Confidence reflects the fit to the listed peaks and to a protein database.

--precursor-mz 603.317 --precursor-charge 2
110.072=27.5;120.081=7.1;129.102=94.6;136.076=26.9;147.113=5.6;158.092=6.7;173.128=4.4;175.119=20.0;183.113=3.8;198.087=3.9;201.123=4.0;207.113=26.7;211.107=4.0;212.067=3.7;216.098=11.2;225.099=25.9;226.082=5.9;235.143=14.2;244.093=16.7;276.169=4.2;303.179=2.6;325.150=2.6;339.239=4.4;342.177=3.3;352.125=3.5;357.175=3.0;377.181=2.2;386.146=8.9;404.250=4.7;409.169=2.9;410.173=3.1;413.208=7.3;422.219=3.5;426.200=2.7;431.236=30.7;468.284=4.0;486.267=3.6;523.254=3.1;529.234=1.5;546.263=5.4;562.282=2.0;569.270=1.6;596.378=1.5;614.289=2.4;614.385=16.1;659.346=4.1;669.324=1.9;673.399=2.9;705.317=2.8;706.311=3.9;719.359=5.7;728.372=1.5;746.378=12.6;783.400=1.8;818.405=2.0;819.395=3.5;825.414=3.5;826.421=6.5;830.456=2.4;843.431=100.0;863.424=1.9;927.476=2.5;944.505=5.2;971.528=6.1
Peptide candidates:
* SFKPSLDQQR	0.99
Modified residues: none
Elemental formula: C52H84N16O17
Monoisotopic mass: 1204.6200 Da
Bond coverage: 8 of 9
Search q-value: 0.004
Protein match: Inter-alpha-trypsin inhibitor heavy chain H3 (Itih3, Q61704)
Residues: 225-234
Measured neutral mass: 1204.619 Da
Termini: one end was not made by the enzyme
Residues the ladder does not order: S1-F2
Ion assignments: immonium F = 120.081 | y1-NH3 = 158.092 | internal SL-CO = 173.128 | y1 = 175.119 | internal SL-H2O = 183.113 | internal SL = 201.123 | a2 = 207.113 | internal DQ-CO = 216.098 | internal DQ = 244.093 | internal FK = 276.169 | y2 = 303.179 | internal LDQ = 357.175 | y7++ = 422.219 | y3 = 431.236 | y8++ = 486.267 | y4-NH3 = 529.234 | y4 = 546.263 | y5 = 659.346 | internal PSLDQQ = 669.324 | y6-H2O = 728.372 | y6 = 746.378 | y7-H2O = 825.414 | y7 = 843.431 | y8 = 971.528

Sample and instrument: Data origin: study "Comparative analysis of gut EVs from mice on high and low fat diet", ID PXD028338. This one is from Mus musculus. Digestion enzyme: trypsin. Instrument: Q Exactive HF.